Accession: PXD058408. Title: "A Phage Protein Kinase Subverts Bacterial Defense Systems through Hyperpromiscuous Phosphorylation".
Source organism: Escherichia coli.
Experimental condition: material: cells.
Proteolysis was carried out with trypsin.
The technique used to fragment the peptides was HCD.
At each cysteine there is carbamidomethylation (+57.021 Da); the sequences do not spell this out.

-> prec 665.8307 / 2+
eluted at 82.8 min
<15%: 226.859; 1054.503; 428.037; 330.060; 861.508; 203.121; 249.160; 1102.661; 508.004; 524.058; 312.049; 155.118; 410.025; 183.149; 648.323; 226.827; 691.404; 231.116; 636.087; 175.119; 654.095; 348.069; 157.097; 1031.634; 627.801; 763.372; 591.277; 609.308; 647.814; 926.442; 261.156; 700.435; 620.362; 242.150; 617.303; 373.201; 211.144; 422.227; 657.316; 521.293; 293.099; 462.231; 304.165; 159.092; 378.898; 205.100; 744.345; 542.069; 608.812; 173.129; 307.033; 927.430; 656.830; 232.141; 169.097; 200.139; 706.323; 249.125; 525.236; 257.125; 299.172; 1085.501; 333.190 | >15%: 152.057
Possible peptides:
  YIGAYTALMDGR | 90%
Intensity explained: 10%
Bond coverage: 5 of 11
From protein: Acetate kinase (ackA, P0A6A5)
Residues: 313-324
Taxon: Escherichia coli
Observed mass: 1329.647 Da
Residues the ladder does not order: Y1-I2, G3-A4, T6-D10
Peak labels: 175.119 (y1); 232.141 (y2); 249.160 (a2); 656.830 (parent-H2O 2+); 657.316 (parent-NH3 2+); 763.372 (y7); 926.442 (y8); 1054.503 (y10)